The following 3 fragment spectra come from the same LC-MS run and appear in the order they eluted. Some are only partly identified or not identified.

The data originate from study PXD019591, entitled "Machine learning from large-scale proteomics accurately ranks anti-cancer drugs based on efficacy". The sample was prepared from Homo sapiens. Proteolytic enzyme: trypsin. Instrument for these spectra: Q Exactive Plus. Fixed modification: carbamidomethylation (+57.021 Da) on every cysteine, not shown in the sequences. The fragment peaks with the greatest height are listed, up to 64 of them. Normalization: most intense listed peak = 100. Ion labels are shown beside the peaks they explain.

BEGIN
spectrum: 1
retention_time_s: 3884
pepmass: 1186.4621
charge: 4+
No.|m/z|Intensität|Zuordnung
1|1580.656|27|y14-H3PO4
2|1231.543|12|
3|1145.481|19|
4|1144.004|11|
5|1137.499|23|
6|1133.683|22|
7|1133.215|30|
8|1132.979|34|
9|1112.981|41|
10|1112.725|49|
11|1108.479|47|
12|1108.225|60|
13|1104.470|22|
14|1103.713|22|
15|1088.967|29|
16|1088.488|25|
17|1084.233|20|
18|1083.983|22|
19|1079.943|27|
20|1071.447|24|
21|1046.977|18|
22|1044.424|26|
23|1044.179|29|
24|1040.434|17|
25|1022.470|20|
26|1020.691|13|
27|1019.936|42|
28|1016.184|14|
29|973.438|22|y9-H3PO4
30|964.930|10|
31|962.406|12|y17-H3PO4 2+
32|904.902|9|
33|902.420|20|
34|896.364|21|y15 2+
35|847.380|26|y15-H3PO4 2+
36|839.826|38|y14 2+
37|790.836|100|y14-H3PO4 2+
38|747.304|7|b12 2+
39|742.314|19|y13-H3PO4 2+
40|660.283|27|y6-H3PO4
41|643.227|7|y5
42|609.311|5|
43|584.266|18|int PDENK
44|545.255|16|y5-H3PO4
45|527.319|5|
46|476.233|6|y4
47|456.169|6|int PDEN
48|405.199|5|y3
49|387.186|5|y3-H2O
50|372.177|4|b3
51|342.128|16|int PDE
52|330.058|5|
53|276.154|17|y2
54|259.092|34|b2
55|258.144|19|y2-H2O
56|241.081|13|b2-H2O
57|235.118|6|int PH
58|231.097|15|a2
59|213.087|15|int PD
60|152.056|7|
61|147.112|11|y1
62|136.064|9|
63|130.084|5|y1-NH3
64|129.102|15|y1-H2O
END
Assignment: EELPDENKS[+79.9663]LEETLHT[+79.9663]VDLS[+79.9663]SDDDLPHDEEALEDS[+79.9663]AEEK, very weak; else EELPDENKS[+79.9663]LEETLHT[+79.9663]VDLSS[+79.9663]DDDLPHDEEALEDS[+79.9663]AEEK, very weak; else EELPDENKS[+79.9663]LEET[+79.9663]LHTVDLS[+79.9663]SDDDLPHDEEALEDS[+79.9663]AEEK, very weak; else EELPDENKS[+79.9663]LEET[+79.9663]LHTVDLSS[+79.9663]DDDLPHDEEALEDS[+79.9663]AEEK, very weak
The peaks do not settle the modification site.

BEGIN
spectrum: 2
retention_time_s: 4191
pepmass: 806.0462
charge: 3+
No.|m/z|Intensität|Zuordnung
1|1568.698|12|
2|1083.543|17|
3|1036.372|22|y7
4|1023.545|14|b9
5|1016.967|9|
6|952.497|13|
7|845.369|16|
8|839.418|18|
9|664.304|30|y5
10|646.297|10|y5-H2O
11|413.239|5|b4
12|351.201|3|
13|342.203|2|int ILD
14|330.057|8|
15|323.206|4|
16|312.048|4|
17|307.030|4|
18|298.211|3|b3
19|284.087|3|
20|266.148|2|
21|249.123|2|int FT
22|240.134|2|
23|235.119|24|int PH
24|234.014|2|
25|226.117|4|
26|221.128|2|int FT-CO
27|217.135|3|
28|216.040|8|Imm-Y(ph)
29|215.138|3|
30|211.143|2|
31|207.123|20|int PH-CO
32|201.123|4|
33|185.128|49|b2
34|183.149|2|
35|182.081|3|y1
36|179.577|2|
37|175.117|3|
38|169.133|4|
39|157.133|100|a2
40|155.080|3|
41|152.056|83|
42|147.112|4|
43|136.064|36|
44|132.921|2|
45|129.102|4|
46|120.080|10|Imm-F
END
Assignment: AILDIERPDLMIY[+79.9663]EPHFTY, strong
Error: -2.2 ppm | Explained intensity: 53% | Taxon: Homo sapiens | Peptide ends: one end was not made by the enzyme

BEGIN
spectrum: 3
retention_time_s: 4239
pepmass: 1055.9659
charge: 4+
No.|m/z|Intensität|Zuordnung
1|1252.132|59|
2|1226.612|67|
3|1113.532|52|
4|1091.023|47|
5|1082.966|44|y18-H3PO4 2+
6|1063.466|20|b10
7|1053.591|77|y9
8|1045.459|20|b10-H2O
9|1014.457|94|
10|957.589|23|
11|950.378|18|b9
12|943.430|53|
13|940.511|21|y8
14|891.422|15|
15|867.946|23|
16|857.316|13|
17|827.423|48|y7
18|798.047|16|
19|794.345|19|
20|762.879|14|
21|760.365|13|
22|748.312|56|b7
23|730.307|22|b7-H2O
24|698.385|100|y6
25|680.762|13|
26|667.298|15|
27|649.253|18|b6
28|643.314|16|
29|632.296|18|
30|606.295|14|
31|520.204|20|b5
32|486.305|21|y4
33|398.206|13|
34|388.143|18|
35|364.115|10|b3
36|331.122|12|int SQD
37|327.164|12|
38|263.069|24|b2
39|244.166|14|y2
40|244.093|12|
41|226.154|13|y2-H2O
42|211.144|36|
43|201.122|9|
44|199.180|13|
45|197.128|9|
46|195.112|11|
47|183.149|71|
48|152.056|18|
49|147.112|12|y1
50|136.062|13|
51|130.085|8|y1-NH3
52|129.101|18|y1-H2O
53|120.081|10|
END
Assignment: M[+15.9949]DTGVEVSDIGSQDAPIILS[+79.9663]DS[+79.9663]EEEEMIILEPDKNPK isolated at M+1, moderate; else M[+15.9949]DTGVEVSDIGS[+79.9663]QDAPIILS[+79.9663]DSEEEEMIILEPDKNPK isolated at M+1, very weak
The peaks do not settle the modification site.
Taxon: Homo sapiens